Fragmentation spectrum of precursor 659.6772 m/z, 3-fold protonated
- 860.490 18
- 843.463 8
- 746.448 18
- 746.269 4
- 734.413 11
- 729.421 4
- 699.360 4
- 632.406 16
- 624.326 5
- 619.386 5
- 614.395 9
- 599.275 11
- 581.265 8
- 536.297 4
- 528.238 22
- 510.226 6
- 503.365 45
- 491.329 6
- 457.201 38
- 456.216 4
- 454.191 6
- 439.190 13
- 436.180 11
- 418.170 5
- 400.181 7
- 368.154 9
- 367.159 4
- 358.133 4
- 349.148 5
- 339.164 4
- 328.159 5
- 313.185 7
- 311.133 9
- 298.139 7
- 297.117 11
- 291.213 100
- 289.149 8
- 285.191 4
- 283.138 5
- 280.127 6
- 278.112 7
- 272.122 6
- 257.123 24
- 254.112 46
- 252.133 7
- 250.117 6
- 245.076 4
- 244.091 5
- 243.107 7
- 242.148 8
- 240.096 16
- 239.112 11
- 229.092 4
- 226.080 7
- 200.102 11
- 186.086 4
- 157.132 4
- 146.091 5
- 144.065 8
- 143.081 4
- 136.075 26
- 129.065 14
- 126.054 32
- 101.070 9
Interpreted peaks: 291.21 is y1; 503.37 is y3; 632.41 is y4; 746.45 is y5; 860.49 is y6; 144.07 is b1; 272.12 is b2; 400.18 is b3; 457.20 is b4; 528.24 is b5; 599.28 is b6; 614.40 is y4-H2O; 729.42 is y5-NH3; 843.46 is y6-NH3; 624.33 is y9-H2O++; 254.11 is b2-H2O; 439.19 is b4-H2O; 510.23 is b5-H2O; 581.27 is b6-H2O; 129.07 is internal GA; 143.08 is internal AA; 186.09 is internal QG; 200.10 is internal GAA; 226.08 is internal NE-H2O; 229.09 is internal NN; 242.15 is internal LQ; 243.11 is internal QN; 244.09 is internal NE; 250.12 is internal NY-CO; 257.12 is internal QQ; 278.11 is internal NY; 313.19 is internal ALQ; 328.16 is internal QGAA; 358.13 is internal NNE; 101.07 is imm Q; 136.08 is imm Y
Interpretation: (ac)-TQQGAALQNYNNELVK(itraq4), 0.99
Mods: acetylation on the N-terminus and an iTRAQ 4-plex tag on K16
Elemental formula: C82[13C]3H137N24[15N]O29
Monoisotopic mass: 1976.0085 Da
Bond coverage: 11 of 15
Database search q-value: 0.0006
Source protein: Microtubule nucleation factor SSNA1 (SSNA1, O43805)
Species: Homo sapiens
Precursor neutral mass: 1976.010 Da
Order not fixed by the main ion series: L7-Y10, L14-V15

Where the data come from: Origin (species): Homo sapiens. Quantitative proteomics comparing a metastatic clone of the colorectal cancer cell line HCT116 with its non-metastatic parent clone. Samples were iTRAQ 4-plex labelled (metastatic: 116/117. The protease here was trypsin. Instrument for these spectra: LTQ Orbitrap Velos.